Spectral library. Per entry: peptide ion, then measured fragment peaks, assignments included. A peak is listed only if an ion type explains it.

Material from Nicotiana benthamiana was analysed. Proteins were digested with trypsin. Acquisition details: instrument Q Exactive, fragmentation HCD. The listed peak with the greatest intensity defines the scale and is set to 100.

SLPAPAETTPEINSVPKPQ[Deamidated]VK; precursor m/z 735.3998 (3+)
173.128(64.9) = a2+ | 201.123(33.1) = b2+
246.180(25.5) = y2+ | 298.141(24.3) = internal-PAE
298.175(20.6) = b3+ | 399.188(9.3) = internal-PAET
466.229(10.5) = internal-PAPAE | 472.276(37.2) = y4+
500.235(23.0) = internal-PAETT | 551.319(9.1) = internal-PKPQ[Deamidated]V
668.697(11.5) = y19+++ | 668.879(41.2) = y12++
697.423(100.0) = y6+ | 719.400(14.6) = y13++
769.920(10.9) = y14++ | 834.449(16.1) = y15++
869.959(12.8) = y16++ | 870.457(25.5) = y16++ M+1
883.526(13.5) = y8+ | 909.984(11.5) = y17-NH3++
918.487(59.0) = y17++ | 997.565(17.4) = y9+
1002.538(17.4) = y19++ | 1336.745(55.4) = y12+
Est. probability: 0.95

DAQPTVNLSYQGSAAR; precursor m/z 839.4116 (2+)
159.076(19.6) = a2+ | 171.112(7.7) = internal-PT-CO
175.118(9.8) = y1+ | 181.097(7.9) = internal-PT-H2O
187.071(30.5) = b2+ | 199.107(12.2) = internal-PT
246.155(7.0) = y2+ | 280.165(11.3) = internal-PTV-H2O
298.178(5.0) = internal-PTV | 315.130(19.4) = b3+
315.167(6.8) = internal-TVN | 317.192(4.2) = y3+
412.220(4.3) = internal-PTVN | 461.245(13.2) = y5+
525.306(6.7) = internal-PTVNL | 589.304(9.5) = y6+
594.291(6.0) = b6-H2O+ | 673.840(8.7) = y13-NH3++
682.351(34.7) = y13++ | 737.375(14.2) = y14-H2O++
752.370(15.6) = y7+ | 822.392(8.2) = b8-NH3+
952.480(22.6) = y9+ | 1049.490(4.5) = y10-NH3+
1066.526(69.6) = y10+ | 1165.589(19.4) = y11+
1266.656(11.0) = y12+ | 1346.680(6.2) = y13-NH3+
1363.697(100.0) = y13+
Est. probability: 0.99

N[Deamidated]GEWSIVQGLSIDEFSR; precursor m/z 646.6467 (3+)
159.092(22.5) = immonium W | 171.113(11.5) = internal-GL
173.056(6.1) = b2+ | 173.129(23.9) = internal-SI-CO
175.119(32.9) = y1+ | 183.112(8.0) = internal-SI-H2O
185.165(18.6) = internal-IV-CO | 187.072(8.5) = internal-GE
200.139(8.4) = internal-VQ-CO | 201.123(23.1) = internal-SI
213.160(7.6) = internal-IV | 228.135(19.4) = internal-VQ
229.117(5.8) = internal-ID | 262.152(8.0) = y2+
285.156(5.9) = internal-VQG | 300.194(5.7) = internal-SIV
302.099(17.6) = b3+ | 409.220(15.5) = y3+
488.181(13.4) = b4+ | 538.263(33.9) = y4+
557.199(9.6) = b5-H2O+ | 567.284(7.2) = y10-H2O++
575.211(10.0) = b5+ | 653.289(83.4) = y5+
670.287(16.3) = b6-H2O+ | 688.293(11.9) = b6+
759.373(5.5) = a7+ | 766.371(40.2) = y6+
769.346(8.8) = b7-H2O+ | 787.362(11.2) = b7+
853.405(100.0) = y7+ | 955.422(6.2) = b9-NH3+
966.498(12.4) = y8+ | 972.445(18.5) = b9+
1023.513(48.7) = y9+ | 1134.554(8.8) = y10-NH3+
Est. probability: 0.98

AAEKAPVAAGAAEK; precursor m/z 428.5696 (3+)
169.097(7.1) = internal-AP | 169.134(13.4) = internal-PV-CO
197.128(15.4) = internal-PV | 200.103(25.5) = internal-AAG
201.085(12.5) = internal-AE | 258.144(36.9) = y2-H2O+
268.165(7.4) = internal-APV | 271.139(12.5) = internal-AAGA
272.124(5.7) = b3+ | 276.155(28.8) = y2+
284.656(30.9) = b6++ | 329.145(7.4) = internal-GAAE
329.182(18.0) = y3-H2O+ | 339.203(6.6) = internal-APVA
347.193(30.7) = y3+ | 382.210(7.4) = b4-H2O+
396.262(6.2) = internal-KAPV | 400.223(24.4) = b4+
418.228(16.0) = y4+ | 453.246(22.9) = b5-H2O+
471.258(53.1) = b5+ | 475.251(100.0) = y5+
546.288(68.9) = y6+ | 568.307(29.4) = b6+
617.325(81.7) = y7+ | 667.376(39.9) = b7+
716.396(6.7) = y8+ | 738.415(24.1) = b8+
813.443(22.4) = y9+ | 884.486(10.3) = y10+
Est. probability: 0.99